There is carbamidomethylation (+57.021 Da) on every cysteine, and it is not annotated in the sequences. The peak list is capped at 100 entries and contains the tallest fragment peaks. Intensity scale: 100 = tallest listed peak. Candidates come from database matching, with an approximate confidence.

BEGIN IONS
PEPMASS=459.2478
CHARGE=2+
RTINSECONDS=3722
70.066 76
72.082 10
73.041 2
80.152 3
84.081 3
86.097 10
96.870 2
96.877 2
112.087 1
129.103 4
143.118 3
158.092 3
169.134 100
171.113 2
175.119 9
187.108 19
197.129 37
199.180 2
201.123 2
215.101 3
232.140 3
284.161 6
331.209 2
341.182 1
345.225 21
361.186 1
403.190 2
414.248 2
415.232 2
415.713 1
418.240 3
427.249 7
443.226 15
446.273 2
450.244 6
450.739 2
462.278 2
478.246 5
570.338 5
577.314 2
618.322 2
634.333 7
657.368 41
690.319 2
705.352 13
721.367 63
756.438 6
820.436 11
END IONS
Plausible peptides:
- PVSGVM[Oxidation]VGR - 99%
Modifications: oxidation on M6 | Elemental formula: C38H68N12O12S | Calculated mass: 916.4800 Da | Backbone bonds with an ion: 8 of 8 | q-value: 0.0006 | Neutral mass: 916.481 Da
Fragment ions: 70.066 imm. P; 72.082 imm. V; 112.087 imm. R-NH3; 158.092 y1-NH3+; 169.134 a2+; 175.119 y1+; 187.108 internal-VS; 197.129 b2+; 232.140 y2+; 284.161 b3+; 331.209 y3+; 341.182 b4+; 361.186 y7++; 414.248 y4-CH4SO+; 427.249 precursor-CH4SO++; 450.244 precursor-H2O++; 450.739 precursor-NH3++; 478.246 y4+; 570.338 y6-CH4SO+; 577.314 y5+; 634.333 y6+; 657.368 y7-CH4SO+; 721.367 y7+; 756.438 y8-CH4SO+; 820.436 y8+

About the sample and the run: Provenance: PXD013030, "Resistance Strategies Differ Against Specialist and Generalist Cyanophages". Conditions of this sample: organism: Synechococcus; treatment: cyanophage infection. Enzyme used for proteolysis: trypsin. Mass spectrometer Q Exactive, fragmentation HCD.